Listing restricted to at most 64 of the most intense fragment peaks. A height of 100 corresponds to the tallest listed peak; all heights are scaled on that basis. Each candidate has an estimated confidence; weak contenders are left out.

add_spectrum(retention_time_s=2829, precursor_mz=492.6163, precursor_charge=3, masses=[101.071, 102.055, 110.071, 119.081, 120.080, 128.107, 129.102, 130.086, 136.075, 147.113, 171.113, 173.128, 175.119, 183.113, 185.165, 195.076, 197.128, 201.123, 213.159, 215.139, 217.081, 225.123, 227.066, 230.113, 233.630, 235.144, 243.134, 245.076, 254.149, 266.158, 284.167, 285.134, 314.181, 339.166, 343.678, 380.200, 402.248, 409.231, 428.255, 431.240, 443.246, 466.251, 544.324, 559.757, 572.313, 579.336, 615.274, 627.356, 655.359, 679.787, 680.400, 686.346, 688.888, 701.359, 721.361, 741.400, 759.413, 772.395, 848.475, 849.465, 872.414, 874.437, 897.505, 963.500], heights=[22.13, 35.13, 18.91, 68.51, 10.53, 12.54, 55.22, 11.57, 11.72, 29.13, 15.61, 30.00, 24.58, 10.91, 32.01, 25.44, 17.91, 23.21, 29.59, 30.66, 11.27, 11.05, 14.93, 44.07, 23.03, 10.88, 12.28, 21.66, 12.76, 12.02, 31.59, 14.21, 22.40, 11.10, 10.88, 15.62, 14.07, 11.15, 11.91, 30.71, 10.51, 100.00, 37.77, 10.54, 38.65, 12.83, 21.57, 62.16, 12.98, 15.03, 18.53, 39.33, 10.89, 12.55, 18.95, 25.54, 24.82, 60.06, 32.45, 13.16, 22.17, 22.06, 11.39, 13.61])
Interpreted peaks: 110.071 imm. H, 173.128 a2+, 175.119 y1+, 183.113 b2-H2O+, 201.123 b2+, 233.630 y3++, 254.149 b3-H2O+, 466.251 y3+, 579.336 y4+, 688.888 y12++, 848.475 y7+, 897.505 b9+, 963.500 y8+
First choice: VTAIKDPATLPH(cam)R
Confidence: favoured
Next best: none found

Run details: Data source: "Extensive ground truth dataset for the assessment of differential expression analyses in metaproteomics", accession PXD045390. Enzyme used for proteolysis: trypsin. Spectra were acquired by HCD fragmentation; the instrument was Orbitrap Exploris 480.